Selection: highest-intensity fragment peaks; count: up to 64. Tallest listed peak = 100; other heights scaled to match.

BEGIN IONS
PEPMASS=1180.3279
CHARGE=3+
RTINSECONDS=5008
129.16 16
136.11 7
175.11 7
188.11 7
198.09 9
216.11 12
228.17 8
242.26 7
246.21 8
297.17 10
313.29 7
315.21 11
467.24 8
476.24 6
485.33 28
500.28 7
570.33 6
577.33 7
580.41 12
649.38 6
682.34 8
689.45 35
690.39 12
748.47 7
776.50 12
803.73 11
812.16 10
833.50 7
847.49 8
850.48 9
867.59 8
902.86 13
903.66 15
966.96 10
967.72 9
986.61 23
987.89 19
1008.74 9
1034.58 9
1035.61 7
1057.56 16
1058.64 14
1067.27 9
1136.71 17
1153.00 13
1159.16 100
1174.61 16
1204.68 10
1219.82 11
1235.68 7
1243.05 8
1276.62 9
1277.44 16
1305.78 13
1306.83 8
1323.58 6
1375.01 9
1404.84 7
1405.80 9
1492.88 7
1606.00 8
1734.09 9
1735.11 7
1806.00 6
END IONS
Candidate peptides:
* IGGIGTVPVGRVETGVLKPGM(ox)VVTFAPVNVTTEVK with an M+1 precursor: 0.40
* something else: 0.60
Measured neutral mass: 3537.962 Da (M+1 peak)
Fragment ions:
m/z 129.16: y1-H2O+
m/z 188.11: y3++
m/z 228.17: b3+
m/z 246.21: y2+
m/z 313.29: a4+
m/z 476.24: y4+
m/z 570.33: a7+
m/z 577.33: y5+
m/z 580.41: b7-H2O+
m/z 776.50: b9-H2O+
m/z 803.73: b17++
m/z 833.50: b10-H2O+
m/z 867.59: b18++
m/z 902.86: y17++
m/z 966.96: y18++
m/z 986.61: y9+
m/z 1057.56: y10+
m/z 1058.64: y10+ isotope
m/z 1204.68: y11+
m/z 1235.68: b13+
m/z 1276.62: b26++
m/z 1305.78: y12+
m/z 1306.83: y12+ isotope
m/z 1375.01: b28++
m/z 1404.84: y13+
m/z 1492.88: b16+
m/z 1606.00: b17+
m/z 1734.09: b18+
m/z 1735.11: b18+ isotope

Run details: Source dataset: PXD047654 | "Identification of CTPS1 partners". The sample is from Homo sapiens. The digesting enzyme was trypsin. Mass spectrometer: Orbitrap Fusion. Fragmentation method: HCD. Fragments were measured at unit resolution, so match them within 0.5 m/z.